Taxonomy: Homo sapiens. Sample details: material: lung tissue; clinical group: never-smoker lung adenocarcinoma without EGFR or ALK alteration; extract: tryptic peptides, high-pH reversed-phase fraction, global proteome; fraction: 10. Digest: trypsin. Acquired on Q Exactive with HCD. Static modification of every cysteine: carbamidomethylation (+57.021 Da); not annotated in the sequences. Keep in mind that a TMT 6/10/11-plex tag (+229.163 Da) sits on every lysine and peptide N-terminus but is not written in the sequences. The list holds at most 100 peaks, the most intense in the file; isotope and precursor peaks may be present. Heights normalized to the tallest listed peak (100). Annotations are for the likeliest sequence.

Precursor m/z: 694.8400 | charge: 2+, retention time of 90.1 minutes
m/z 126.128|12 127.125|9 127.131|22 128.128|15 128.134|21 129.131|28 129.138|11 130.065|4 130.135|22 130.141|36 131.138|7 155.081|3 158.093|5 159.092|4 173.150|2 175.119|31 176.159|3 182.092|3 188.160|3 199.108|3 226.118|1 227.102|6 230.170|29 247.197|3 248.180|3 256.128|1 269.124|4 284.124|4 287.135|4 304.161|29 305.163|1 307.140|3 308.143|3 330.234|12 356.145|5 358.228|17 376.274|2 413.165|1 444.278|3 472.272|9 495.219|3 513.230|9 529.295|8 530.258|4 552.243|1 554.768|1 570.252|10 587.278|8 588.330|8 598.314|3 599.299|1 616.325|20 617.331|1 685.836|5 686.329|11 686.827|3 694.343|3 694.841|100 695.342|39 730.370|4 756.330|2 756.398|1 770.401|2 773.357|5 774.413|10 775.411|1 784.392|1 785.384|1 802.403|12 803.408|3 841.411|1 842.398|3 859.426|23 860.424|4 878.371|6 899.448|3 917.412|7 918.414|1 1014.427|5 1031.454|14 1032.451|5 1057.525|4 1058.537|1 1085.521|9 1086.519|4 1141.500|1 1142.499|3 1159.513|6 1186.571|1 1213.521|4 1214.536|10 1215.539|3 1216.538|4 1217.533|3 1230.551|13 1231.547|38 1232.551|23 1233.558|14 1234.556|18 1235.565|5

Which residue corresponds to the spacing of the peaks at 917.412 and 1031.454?
The spacing comes out at 114.042. That corresponds to asparagine (N), residue mass 114.043.

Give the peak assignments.
mz,ion
175.119,y1
304.161,y2
530.258,y4
587.278,y5
773.357,y6
917.412,y8
1031.454,y9
358.228,b1
472.272,b2
529.295,b3
616.325,b4
802.403,b5
859.426,b6
1085.521,b8
158.093,y1-NH3
287.135,y2-NH3
513.230,y4-NH3
570.252,y5-NH3
756.330,y6-NH3
1014.427,y9-NH3
598.314,b4-H2O
599.299,b4-NH3
784.392,b5-H2O
785.384,b5-NH3
841.411,b6-H2O
842.398,b6-NH3
330.234,a1
444.278,a2
588.330,a4
774.413,a5
1057.525,a8
685.836,prec-H2O²⁺
686.329,prec-NH3²⁺
694.841,prec²⁺
155.081,int. GP
199.108,int. PE-CO
227.102,int. PE
284.124,int. GPE
356.145,int. PEE
413.165,int. GPEE
159.092,imm(W)
230.170,tag ion
126.128,tag reporter
127.125,tag reporter
127.131,tag reporter
128.128,tag reporter
128.134,tag reporter
129.131,tag reporter
129.138,tag reporter
130.135,tag reporter
130.141,tag reporter
131.138,tag reporter
305.163,y2 M+1
617.331,b4 M+1
686.827,prec-NH3²⁺ M+1
695.342,prec²⁺ M+1
775.411,a5 M+1
803.408,b5 M+1
860.424,b6 M+1
918.414,y8 M+1
1032.451,y9 M+1
1058.537,a8 M+1
1086.519,b8 M+1

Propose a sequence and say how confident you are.
* QNGSWGPEER (confidence 99%)

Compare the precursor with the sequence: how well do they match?
Computed m/z 694.8414, giving -2.1 ppm error.